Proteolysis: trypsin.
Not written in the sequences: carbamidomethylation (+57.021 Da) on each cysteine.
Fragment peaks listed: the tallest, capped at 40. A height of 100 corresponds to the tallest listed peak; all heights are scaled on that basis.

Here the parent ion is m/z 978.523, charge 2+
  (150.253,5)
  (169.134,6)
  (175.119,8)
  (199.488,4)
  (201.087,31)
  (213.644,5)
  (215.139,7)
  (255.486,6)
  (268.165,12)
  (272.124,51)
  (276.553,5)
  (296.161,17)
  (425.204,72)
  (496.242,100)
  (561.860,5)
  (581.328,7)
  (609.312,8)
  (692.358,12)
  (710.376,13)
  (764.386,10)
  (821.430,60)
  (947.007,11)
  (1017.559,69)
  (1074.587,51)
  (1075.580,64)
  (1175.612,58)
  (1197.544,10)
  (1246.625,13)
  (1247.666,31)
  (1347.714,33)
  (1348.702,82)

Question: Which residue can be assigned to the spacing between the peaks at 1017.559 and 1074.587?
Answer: With a residue mass of 57.021, glycine (G) matches the gap of 57.028.

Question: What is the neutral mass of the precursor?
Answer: Computed: 1955.031 Da. Method: (m/z − 1.00728) × 2.

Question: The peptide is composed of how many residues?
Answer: The peptide has 19 residues.

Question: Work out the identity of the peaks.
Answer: y1 175.119, y7 821.430, y9 1017.559, y10 1074.587, y11 1175.612, y13 1347.714, b3 296.161, b4 425.204, b5 496.242, b7 710.376, b7-18 692.358, b8-17 764.386, a3 268.165, internal AE 201.087, internal IT 215.139, internal AEA 272.124

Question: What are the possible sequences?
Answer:
1. (pyro)-QLAEAITATGPVPLASFMR | 90%

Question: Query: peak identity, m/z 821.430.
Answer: The identity of the m/z 821.430 peak is y7: the last 7 residues (PLASFMR), charge 1+.